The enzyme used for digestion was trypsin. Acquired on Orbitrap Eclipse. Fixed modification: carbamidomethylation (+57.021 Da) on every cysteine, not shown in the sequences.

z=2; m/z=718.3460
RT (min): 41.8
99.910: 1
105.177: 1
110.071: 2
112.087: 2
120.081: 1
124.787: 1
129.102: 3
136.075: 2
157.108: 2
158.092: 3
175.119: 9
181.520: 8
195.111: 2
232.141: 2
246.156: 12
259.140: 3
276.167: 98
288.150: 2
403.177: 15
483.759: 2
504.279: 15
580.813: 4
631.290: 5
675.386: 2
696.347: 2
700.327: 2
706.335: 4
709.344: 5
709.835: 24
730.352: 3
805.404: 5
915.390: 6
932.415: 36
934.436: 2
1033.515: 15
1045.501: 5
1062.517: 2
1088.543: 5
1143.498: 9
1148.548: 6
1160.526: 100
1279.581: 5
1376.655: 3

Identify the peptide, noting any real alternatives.
RMDVEVSDIDTR (almost certain)

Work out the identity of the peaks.
- 112.087: immonium R-NH3
- 157.108: y1-H2O
- 158.092: y1-NH3
- 175.119: y1
- 259.140: y2-NH3
- 276.167: y2
- 288.150: b2
- 403.177: b3
- 504.279: y4
- 631.290: b5
- 706.335: y6
- 709.344: precursor-H2O^2+
- 709.835: precursor-NH3^2+
- 730.352: b6
- 805.404: y7
- 915.390: b8-NH3
- 932.415: b8
- 934.436: y8
- 1033.515: y9
- 1045.501: b9
- 1143.498: b10-NH3
- 1148.548: y10
- 1160.526: b10
- 1279.581: y11

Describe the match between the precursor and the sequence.
The calculated m/z is 718.3459, so the error is +0.1 ppm.

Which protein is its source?
Microtubule-binding protein (TGME49_249990, A0A125YQ73), residues 284 to 295.

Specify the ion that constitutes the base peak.
At m/z 1160.526: b10, corresponding to the first 10 residues (RMDVEVSDID), charge 1+.